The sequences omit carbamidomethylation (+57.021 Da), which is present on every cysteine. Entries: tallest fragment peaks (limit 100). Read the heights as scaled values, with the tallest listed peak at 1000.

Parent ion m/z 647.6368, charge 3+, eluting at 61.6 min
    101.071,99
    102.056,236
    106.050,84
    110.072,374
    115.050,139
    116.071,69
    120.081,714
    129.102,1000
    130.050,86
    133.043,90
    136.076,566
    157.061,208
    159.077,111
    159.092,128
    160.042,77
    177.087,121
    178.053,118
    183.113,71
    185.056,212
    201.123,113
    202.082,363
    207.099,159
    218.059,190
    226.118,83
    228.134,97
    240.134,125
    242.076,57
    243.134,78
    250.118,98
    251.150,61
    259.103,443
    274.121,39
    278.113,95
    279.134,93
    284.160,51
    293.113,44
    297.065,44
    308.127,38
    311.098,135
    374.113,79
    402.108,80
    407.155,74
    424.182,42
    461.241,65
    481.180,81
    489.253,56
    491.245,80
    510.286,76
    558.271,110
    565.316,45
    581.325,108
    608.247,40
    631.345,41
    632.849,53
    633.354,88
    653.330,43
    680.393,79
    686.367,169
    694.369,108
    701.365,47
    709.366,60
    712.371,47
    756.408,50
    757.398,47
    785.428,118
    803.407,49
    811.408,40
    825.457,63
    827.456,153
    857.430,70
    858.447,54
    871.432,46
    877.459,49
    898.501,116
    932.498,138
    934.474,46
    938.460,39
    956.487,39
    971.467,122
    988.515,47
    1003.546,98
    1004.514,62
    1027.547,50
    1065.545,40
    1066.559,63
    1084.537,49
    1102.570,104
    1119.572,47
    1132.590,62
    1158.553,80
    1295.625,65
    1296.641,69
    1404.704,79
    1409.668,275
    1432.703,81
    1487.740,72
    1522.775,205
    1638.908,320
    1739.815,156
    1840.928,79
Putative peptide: SNGCINYEAFVKHIMAS
Confidence in the match: 0.99
Also possible: none found
Modifications: only the fixed ones; Formula: C84H129N23O26S2; Share of listed intensity explained: 42%; Bonds covered: 14 of 16; From protein: Myosin light chain 3 (Myl3, P09542); Organism: Mus musculus
Assignments: 102.056 = immonium E; 106.050 = y1; 110.072 = immonium H; 120.081 = immonium F; 133.043 = immonium C(cam); 136.076 = immonium Y; 159.077 = y2-H2O; 177.087 = y2; 185.056 = b2-NH3; 202.082 = b2; 242.076 = b3-NH3; 259.103 = b3; 308.127 = y3; 402.108 = b4-NH3; 407.155 = int. NYE; 510.286 = int. KHIM; 558.271 = y5; 686.367 = y6; 785.428 = y7; 932.498 = y8; 1003.546 = y9; 1132.590 = y10; 1295.625 = y11; 1409.668 = y12; 1522.775 = y13; 1739.815 = y15

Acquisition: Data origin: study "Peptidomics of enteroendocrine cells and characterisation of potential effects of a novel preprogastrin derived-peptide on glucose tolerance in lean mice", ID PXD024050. The sample material stems from Mus musculus. FACS-sorted cells or tissue homogenised in 6 M guanidine HCl, 80% acetonitrile precipitation, HLB µElution SPE, reduction and alkylation; nano-flow LC-MS/MS on Q Exactive Plus, data-dependent acquisition, PEAKS identification. The peptides went into the measurement without being digested by a protease.